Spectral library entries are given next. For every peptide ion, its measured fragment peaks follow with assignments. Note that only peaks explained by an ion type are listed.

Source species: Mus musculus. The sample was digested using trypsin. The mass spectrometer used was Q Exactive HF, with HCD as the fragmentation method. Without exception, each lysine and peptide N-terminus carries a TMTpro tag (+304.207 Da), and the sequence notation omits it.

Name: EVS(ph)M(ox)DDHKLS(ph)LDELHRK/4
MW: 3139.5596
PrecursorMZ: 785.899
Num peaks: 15
305.215 68 whole tag
406.263 13 a1
429.287 27 y4(2+)
434.258 41 b1
451.320 100 y1
484.803 13 y5-H2O(2+)
493.807 72 y5(2+)
533.326 11 b2
602.348 14 b3-H3PO4
607.863 10 y7(2+)
698.917 15 y9-H3PO4(2+)
979.437 12 b6-H3PO4
983.595 14 y11-H3PO4(2+)
986.609 17 y5
1396.818 9 y9-H3PO4
Assignment confidence: very strong

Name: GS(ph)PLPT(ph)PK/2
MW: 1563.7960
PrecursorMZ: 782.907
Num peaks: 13
305.215 38 whole tag
334.241 3 a1
362.236 22 b1
431.258 86 b2-H3PO4
451.320 39 y1
528.311 29 b3-H3PO4
530.362 3 y2-H2O
548.373 100 y2
631.410 10 y3-H3PO4
641.395 41 b4-H3PO4
711.378 9 y3-H2O
728.464 21 y4-H3PO4
739.373 7 b4
Assignment confidence: very strong

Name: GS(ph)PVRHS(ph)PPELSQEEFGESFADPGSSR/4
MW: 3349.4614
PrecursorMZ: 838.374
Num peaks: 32
120.081 18 Imm-F
175.119 5 y1
205.097 3 int(FG)
216.098 2 int(SQ)
227.103 2 int(PE)
241.082 4 int(EE-H2O)
252.133 2 y5(2+)
259.093 3 int(EE)
262.151 2 y2
305.215 5 whole tag
324.156 5 int(PPE)
406.205 3 y4
431.258 13 b2-H3PO4
437.240 3 int(PPEL)
441.233 2 b5(2+)
485.247 4 y5-H2O
486.232 5 y5-NH3
503.258 100 y5
541.254 2 b11(3+)
544.273 11 b7-H3PO4(2+)
618.285 4 y6
689.323 5 y7
705.848 5 b10-H3PO4(2+)
754.835 4 b10(2+)
762.388 3 b11-H3PO4(2+)
811.378 3 b11(2+)
836.391 3 y8
845.888 2 b12-H2O(2+)
910.416 2 b13-NH3(2+)
923.423 7 y9
1087.540 5 b7-H3PO4
1109.484 2 y11
Assignment confidence: very strong